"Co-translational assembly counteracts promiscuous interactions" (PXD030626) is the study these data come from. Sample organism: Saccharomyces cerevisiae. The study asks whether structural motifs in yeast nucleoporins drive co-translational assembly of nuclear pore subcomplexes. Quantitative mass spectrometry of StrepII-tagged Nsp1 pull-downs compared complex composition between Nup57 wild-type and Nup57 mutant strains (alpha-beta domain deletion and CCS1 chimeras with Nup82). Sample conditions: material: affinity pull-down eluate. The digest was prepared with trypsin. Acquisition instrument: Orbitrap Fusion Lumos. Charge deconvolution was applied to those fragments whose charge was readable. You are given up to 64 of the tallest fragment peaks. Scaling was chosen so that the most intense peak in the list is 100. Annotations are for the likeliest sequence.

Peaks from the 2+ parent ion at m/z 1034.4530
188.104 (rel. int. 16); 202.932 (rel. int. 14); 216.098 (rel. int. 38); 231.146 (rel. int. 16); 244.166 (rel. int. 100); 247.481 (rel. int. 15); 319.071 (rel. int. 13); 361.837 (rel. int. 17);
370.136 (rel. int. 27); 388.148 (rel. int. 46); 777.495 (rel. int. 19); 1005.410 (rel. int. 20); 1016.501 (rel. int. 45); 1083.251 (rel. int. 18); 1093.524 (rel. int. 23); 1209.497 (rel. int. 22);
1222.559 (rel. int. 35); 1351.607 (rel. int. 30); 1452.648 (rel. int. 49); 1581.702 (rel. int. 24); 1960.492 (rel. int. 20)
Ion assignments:
188.104,a2
216.098,b2
244.166,y2
370.136,b4-H2O
388.148,b4
1093.524,y10
1222.559,y11
1351.607,y12
1452.648,y13
1581.702,y14
Proposed sequence: NTGDVETEEDANYASLDPK
Est. probability: 0.90
Other contenders: n/a
Modifications: none | Chemical formula: C85H130N22O38 | Calculated mass: 2066.8916 Da | Intensity explained: 64% | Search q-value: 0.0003 | Protein's organism: Saccharomyces cerevisiae